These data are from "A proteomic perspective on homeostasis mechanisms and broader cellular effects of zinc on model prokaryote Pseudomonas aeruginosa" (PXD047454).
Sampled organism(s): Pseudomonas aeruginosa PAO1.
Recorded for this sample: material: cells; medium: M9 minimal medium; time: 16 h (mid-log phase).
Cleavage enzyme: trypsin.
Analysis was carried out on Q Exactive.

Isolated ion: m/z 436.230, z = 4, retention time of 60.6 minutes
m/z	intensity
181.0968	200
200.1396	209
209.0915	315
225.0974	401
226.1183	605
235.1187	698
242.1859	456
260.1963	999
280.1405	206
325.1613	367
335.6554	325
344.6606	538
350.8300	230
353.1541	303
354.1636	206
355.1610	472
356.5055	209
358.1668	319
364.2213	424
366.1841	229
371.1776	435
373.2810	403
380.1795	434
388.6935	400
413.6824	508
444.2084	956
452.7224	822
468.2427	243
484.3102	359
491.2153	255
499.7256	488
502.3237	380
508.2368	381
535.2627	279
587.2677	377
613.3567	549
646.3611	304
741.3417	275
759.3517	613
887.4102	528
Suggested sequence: GASHPHTAQQPQELKI (0.99)
PTMs: none; Elemental formula: C75H120N24O24; Calculated mass: 1740.8907 Da; Backbone bonds with an ion: 9 of 15; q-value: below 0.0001; Protein's organism: Pseudomonas aeruginosa
Fragment matches:
181.0968	200	unassigned
200.1396	209	unassigned
209.0915	315	unassigned
225.0974	401	internal SH
226.1183	605	internal QP
235.1187	698	internal HP
242.1859	456	y2-H2O
260.1963	999	y2
280.1405	206	unassigned
325.1613	367	a4
335.6554	325	b7-H2O++
344.6606	538	b7++
350.8300	230	unassigned
353.1541	303	b4
354.1636	206	unassigned
355.1610	472	internal PQE
356.5055	209	unassigned
358.1668	319	unassigned
364.2213	424	y6++
366.1841	229	unassigned
371.1776	435	b8-H2O++
373.2810	403	y3
380.1795	434	b8++
388.6935	400	unassigned
413.6824	508	unassigned
444.2084	956	b9++
452.7224	822	unassigned
468.2427	243	internal PQEL
484.3102	359	y4-H2O
491.2153	255	unassigned
499.7256	488	b10-NH3++
502.3237	380	y4
508.2368	381	b10++
535.2627	279	internal PHTAQ
587.2677	377	b6
613.3567	549	y5-NH3
646.3611	304	unassigned
741.3417	275	b8-H2O
759.3517	613	b8
887.4102	528	b9